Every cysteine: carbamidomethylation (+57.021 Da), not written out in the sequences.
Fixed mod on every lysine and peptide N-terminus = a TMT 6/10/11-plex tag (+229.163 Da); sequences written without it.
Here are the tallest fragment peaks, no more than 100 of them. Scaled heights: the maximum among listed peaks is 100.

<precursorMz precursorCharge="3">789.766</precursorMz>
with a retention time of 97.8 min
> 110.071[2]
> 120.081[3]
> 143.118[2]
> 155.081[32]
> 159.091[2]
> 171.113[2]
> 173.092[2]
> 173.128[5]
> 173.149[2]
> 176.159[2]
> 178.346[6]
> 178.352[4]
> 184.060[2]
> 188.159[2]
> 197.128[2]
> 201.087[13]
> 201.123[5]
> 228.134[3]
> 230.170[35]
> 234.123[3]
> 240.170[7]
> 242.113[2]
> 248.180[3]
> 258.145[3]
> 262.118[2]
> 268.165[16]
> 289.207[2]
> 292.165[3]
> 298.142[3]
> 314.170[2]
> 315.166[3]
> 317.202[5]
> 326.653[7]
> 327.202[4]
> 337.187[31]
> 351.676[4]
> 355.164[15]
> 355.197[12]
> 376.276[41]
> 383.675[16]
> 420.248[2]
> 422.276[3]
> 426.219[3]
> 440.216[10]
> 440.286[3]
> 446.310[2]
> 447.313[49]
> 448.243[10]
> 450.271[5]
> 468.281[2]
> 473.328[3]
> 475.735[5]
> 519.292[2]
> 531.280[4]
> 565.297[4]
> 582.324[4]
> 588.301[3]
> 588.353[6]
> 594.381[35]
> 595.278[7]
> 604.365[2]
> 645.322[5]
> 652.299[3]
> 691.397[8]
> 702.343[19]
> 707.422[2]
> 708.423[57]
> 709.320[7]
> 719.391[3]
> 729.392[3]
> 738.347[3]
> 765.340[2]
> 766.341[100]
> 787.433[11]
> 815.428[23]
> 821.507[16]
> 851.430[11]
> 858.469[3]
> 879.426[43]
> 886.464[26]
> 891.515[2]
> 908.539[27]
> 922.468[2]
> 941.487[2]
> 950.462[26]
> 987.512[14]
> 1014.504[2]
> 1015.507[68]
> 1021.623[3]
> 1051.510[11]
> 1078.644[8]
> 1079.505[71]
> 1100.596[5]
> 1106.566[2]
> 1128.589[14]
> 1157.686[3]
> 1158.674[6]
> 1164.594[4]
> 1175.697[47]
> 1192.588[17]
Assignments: 120.081 F immonium, 143.118 int GL-CO, 155.081 int PG, 171.113 int GL, 173.092 int AE-CO, 173.128 int LS-CO, 201.087 int AE, 201.123 int LS, 228.134 int IN, 230.170 tag ion, 234.123 int NF-CO, 258.145 int GLS, 262.118 int NF, 268.165 int IPG, 289.207 a1, 314.170 int LAE, 315.166 int SIN, 317.202 b1, 355.197 int PGLS, 376.276 y1, 420.248 a2, 447.313 y2, 448.243 b2, 468.281 int PGLSI, 531.280 b3-CH4SO, 582.324 int PGLSIN, 588.301 b4-CH4SO, 588.353 y9++, 594.381 y3, 595.278 b3, 645.322 b5-CH4SO, 652.299 b4, 691.397 y4-NH3, 702.343 b6-CH4SO, 708.423 y4, 709.320 b5, 738.347 a6, 766.341 b6, 815.428 b7-CH4SO, 821.507 y5, 851.430 a7, 879.426 b7, 886.464 b8-CH4SO, 891.515 y6-NH3, 908.539 y6, 922.468 a8, 950.462 b8, 1015.507 b9-CH4SO, 1021.623 y7, 1051.510 a9, 1078.644 y8, 1079.505 b9, 1128.589 b10-CH4SO, 1157.686 y9-H2O, 1158.674 y9-NH3, 1164.594 a10, 1175.697 y9, 1192.588 b10
Potential peptides:
- SMM[+15.9949]GGGLAEIPGLSINFAK, good
Modifications: oxidation on M3
Matched intensity: 82%
Bond coverage: 18 of 18
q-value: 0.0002
Protein's organism: Homo sapiens

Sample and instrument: The study covers Homo sapiens and Mus musculus. Sample conditions: material: patient-derived xenograft tumor; clinical group: ER-positive breast cancer; fraction: 04. Enzyme used for proteolysis: trypsin. Fragmentation was carried out by HCD, with LTQ Orbitrap as the instrument.